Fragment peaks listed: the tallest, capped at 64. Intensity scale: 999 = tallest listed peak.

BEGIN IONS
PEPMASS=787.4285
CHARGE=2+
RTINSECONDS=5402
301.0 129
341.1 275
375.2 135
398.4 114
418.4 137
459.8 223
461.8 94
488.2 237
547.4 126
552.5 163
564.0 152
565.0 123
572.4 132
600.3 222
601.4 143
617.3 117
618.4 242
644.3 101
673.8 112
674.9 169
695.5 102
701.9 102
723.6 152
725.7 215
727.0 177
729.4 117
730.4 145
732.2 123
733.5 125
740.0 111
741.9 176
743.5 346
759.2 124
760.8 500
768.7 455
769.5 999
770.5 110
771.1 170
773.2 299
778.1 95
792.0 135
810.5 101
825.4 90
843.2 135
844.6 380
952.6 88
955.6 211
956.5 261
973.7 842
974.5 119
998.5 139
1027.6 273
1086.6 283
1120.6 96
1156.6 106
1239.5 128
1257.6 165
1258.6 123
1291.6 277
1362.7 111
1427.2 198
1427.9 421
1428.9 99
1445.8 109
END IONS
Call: [-17.0265]-QTAGFLELLAETAVK (0.99)
Modified residues: cyclisation to pyroglutamate on the N-terminus | Molecular formula: C72H116N16O23 | Intensity explained: 38% | Bond coverage: 10 of 14
Fragment assignments: 341.1 b4; 418.4 y4; 488.2 b5; 547.4 y5; 618.4 y6; 730.4 b7; 732.2 y14++; 825.4 b8-H2O; 844.6 y8; 955.6 y9-H2O; 956.5 b9; 973.7 y9; 974.5 y9 M+1; 1027.6 b10; 1086.6 y10; 1156.6 b11; 1257.6 b12; 1258.6 b12 M+1; 1427.9 b14; 1428.9 b14 M+1; 1445.8 y14-NH3

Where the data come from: Species sampled: Granulicella sp. Cells bead-beaten in TE buffer, cytosolic proteins separated by SDS-PAGE, lanes cut into 10 slices, in-gel trypsin digestion; EASY-nLC II 76 min gradient, LTQ Orbitrap Velos, data-dependent top-20 CID, positive mode. The sample: strain: 5B5; genome: CP046444; material: cells (cytosolic protein extract); time: day 4 of growth; medium: PSYL5 medium. The digestion used trypsin. Run on LTQ Orbitrap Velos, fragmented with CID. MS2 resolution: low (0.5 m/z tolerance).